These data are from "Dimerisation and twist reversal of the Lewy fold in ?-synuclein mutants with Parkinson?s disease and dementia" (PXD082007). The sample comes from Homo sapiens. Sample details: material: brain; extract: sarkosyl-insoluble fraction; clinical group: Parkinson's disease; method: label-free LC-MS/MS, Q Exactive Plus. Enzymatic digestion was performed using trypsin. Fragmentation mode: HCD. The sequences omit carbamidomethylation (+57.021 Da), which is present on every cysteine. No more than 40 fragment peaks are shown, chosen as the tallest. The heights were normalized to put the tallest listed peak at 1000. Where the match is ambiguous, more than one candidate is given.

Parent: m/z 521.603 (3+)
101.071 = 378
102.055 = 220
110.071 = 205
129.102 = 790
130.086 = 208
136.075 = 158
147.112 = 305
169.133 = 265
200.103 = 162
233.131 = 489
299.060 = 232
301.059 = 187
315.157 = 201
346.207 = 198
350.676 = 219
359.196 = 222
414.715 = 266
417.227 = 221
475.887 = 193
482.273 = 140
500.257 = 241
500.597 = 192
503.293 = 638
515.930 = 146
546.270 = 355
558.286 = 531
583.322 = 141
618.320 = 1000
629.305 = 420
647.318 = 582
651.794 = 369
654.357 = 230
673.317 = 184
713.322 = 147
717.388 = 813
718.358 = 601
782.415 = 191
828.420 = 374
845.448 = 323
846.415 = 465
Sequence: RM[Oxidation]IETAQVDERAK
Match confidence: firm
Molecular formula: C63H111N21O23S | Calculated mass: 1561.7882 Da | Backbone bonds with an ion: 8 of 12 | Neutral mass: 1561.787 Da
Identified fragments:
101.071 → Q immonium
102.055 → E immonium
129.102 → y1-H2O
130.086 → y1-NH3
147.112 → y1
200.103 → internal-AQ
315.157 → b5-H2O++
350.676 → b6-H2O++
359.196 → y6++
414.715 → y7-NH3++
417.227 → b3
482.273 → b4-CH4SO
503.293 → y4
515.930 → precursor-NH3+++
546.270 → b4
583.322 → b5-CH4SO
618.320 → y5
629.305 → b5-H2O
647.318 → b5
654.357 → b6-CH4SO
717.388 → y6
718.358 → b6
782.415 → b7-CH4SO
828.420 → y7-NH3
845.448 → y7
846.415 → b7